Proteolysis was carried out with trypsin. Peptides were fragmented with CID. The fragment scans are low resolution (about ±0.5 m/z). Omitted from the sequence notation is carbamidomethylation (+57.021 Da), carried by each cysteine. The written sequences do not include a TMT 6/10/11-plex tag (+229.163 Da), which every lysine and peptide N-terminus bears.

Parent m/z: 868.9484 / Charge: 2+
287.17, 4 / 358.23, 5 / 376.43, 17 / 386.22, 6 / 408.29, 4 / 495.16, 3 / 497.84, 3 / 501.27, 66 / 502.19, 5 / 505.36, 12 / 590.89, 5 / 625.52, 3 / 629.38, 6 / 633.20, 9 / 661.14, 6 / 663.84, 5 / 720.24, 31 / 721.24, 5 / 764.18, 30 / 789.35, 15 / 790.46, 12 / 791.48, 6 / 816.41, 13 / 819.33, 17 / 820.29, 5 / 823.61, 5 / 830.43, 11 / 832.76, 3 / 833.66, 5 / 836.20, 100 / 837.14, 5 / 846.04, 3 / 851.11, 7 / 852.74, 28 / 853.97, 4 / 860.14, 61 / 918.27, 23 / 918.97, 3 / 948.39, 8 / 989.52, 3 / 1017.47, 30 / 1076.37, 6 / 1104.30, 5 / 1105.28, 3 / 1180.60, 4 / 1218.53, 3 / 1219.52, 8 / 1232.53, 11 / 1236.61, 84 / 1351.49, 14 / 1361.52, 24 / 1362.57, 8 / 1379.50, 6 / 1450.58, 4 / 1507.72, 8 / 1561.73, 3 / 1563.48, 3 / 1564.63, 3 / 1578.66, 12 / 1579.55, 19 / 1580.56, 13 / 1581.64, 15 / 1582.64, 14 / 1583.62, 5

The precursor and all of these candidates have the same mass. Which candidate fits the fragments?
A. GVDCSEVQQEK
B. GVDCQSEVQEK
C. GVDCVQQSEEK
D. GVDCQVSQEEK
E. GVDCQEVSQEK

E: GVDCQEVSQEK.

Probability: 0.99
Annotated peaks:
287.17	b1
376.43	y1
386.22	b2
501.27	b3
502.19	b3 13C
505.36	y2
633.20	y3 or a4
661.14	b4
720.24	y4
721.24	y4 13C
789.35	b5
819.33	y5
820.29	y5 13C
860.14	precursor-18^2
918.27	b6
948.39	y6
989.52	a7
1017.47	b7
1104.30	b8
1105.28	b8 13C
1218.53	y8-18
1219.52	y8-17
1232.53	b9
1236.61	y8
1351.49	y9
1361.52	b10
1362.57	b10 13C
1450.58	y10